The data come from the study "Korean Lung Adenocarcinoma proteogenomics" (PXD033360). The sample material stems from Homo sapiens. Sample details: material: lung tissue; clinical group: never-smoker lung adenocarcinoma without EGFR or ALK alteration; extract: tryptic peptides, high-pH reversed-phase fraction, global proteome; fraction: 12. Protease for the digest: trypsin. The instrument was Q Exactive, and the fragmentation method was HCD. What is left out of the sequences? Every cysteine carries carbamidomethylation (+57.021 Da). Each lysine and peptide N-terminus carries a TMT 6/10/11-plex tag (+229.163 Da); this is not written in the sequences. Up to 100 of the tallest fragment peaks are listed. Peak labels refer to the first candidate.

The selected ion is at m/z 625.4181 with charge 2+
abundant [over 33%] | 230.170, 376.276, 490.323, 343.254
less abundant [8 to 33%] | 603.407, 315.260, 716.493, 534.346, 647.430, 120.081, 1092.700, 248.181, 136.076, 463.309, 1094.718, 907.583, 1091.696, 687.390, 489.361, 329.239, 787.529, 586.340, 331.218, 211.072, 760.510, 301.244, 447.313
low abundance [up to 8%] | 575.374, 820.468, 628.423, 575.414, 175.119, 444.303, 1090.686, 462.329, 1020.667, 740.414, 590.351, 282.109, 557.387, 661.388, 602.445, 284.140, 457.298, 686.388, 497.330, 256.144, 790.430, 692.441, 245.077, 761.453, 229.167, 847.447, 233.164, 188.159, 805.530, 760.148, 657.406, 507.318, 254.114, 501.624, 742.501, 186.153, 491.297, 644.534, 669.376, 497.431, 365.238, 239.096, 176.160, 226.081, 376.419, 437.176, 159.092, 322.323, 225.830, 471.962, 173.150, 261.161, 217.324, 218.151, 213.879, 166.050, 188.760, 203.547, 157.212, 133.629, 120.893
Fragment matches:
m/z 376.276: y_1
m/z 463.309: y_2
m/z 534.346: y_3
m/z 647.430: y_4
m/z 760.510: y_5
m/z 907.583: y_6
m/z 343.254: b_1
m/z 490.323: b_2
m/z 603.407: b_3
m/z 716.493: b_4
m/z 787.529: b_5
m/z 742.501: y_5-H2O
m/z 315.260: a_1
m/z 462.329: a_2
m/z 575.414: a_3
m/z 233.164: int. FI-CO
m/z 261.161: int. FI
m/z 120.081: F immonium
m/z 230.170: intact tag
Peptide: LFIIASK
Confidence: fair
Could also be: IFLIASK, speculative
I/L variants: identical fragment masses.